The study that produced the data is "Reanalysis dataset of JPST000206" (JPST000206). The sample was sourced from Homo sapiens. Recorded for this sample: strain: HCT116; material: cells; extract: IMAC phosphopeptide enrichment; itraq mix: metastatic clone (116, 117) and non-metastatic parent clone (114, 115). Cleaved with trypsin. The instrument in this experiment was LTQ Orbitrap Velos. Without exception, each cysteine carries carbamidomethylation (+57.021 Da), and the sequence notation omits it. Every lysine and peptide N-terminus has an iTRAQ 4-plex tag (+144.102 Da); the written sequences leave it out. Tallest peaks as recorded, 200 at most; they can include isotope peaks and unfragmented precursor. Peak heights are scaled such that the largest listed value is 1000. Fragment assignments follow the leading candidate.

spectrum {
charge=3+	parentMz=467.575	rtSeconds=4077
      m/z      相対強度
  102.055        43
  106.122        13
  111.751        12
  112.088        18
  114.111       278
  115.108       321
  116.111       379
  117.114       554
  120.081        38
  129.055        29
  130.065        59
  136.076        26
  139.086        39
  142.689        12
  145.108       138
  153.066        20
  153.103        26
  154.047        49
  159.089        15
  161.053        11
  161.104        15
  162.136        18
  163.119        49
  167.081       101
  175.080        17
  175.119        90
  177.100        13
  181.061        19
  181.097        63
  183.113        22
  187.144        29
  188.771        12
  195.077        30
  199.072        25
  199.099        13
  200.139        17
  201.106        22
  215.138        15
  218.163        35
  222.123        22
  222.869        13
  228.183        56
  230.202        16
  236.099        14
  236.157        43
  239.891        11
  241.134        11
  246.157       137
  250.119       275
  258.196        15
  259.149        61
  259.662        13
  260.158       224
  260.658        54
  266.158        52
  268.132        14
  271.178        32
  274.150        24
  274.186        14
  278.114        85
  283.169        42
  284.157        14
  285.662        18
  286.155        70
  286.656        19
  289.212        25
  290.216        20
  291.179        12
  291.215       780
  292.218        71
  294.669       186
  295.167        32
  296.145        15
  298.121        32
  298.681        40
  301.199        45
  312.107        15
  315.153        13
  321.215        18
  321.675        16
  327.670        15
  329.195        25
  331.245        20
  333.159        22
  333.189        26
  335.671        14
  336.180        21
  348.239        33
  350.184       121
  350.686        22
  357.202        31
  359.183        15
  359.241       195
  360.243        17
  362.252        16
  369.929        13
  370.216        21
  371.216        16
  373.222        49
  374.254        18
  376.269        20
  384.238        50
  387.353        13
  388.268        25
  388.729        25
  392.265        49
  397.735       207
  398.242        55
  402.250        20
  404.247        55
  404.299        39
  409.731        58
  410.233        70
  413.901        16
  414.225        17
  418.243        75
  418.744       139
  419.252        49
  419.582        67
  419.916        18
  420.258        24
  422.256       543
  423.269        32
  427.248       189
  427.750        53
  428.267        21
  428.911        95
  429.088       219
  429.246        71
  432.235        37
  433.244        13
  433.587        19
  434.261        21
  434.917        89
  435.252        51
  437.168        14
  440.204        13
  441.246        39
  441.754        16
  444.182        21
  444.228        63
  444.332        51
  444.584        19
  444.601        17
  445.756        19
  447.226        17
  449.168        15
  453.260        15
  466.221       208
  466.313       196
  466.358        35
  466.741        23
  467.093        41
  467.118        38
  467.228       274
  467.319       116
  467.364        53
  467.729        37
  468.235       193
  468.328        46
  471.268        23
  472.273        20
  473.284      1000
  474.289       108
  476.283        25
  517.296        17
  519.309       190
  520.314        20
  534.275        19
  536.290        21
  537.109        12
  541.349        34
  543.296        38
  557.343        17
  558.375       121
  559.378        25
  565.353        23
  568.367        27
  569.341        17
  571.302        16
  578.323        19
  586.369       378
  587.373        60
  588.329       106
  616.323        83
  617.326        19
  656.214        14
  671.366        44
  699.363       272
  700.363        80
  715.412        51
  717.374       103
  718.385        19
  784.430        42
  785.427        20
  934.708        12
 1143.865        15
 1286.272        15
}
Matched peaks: y1 291.215; y2 422.256; y3 519.309; y3^2 260.158; b1 246.157; b2 359.241; b3 473.284; b4 586.369; b5 715.412; y1-NH3 274.186; y2-H2O 404.247; y4-H3PO4 588.329; y4-H3PO4^2 294.669; y5-H3PO4 717.374; b4-NH3 569.341; b6-H3PO4 784.430; a1 218.163; a2 331.245; a4 558.375; prec-H3PO4^3 434.917; immonium E 102.055; cleaved tag 145.108; reporter 114.111; reporter 115.108; reporter 116.111; reporter 117.114; y3^2 13C 260.658; y1 13C 292.218; b2 13C 360.243; prec-H3PO4^3 13C 435.252; b3 13C 474.289; y3 13C 520.314; a4 13C 559.378; b4 13C 587.373; b6-H3PO4 13C 785.427
Matches:
- TLNLES[+79.9663]PMK 0.99
Mods: phosphorylation on S6
Formula: C52[13C]6H102N13[15N]2O20PS
Calculated mass: 1399.7026 Da
Intensity explained: 48%
Cleavages seen: 8 of 8
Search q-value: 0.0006
Protein's organism: Homo sapiens
Neutral mass: 1399.703 Da
Order not fixed by the main ion series: none